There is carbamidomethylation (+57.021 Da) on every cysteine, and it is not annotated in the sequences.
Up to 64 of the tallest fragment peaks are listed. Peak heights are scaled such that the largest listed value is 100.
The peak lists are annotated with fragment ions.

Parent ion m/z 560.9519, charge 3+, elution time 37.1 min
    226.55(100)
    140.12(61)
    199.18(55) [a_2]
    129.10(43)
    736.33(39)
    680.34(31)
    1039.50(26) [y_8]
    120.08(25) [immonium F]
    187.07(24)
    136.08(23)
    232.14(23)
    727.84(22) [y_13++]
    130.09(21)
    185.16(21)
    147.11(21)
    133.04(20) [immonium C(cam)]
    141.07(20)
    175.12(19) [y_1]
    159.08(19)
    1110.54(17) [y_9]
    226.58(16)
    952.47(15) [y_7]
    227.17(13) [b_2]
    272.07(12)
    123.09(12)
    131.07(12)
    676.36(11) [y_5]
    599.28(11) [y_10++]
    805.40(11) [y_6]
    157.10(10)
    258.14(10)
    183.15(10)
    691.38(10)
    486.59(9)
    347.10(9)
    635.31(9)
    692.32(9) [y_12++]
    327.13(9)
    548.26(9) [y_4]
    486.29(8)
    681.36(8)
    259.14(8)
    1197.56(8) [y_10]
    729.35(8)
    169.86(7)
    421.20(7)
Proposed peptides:
* LIADASASFEKNCVR | 99%
Theoretical neutral mass: 1679.8301 Da; Mass error: +2.2 ppm; Matched intensity: 30%; Precursor neutral mass: 1679.834 Da; Order taken from the database: D4-A5, N12-V14

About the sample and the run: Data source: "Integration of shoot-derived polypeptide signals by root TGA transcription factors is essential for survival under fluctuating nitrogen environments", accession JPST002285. Biological source: Arabidopsis thaliana. Co-immunoprecipitation proteomics from Arabidopsis analysed on an Orbitrap Exploris 480. The protease used was trypsin. Which instrument and fragmentation? Orbitrap Exploris 480 and HCD.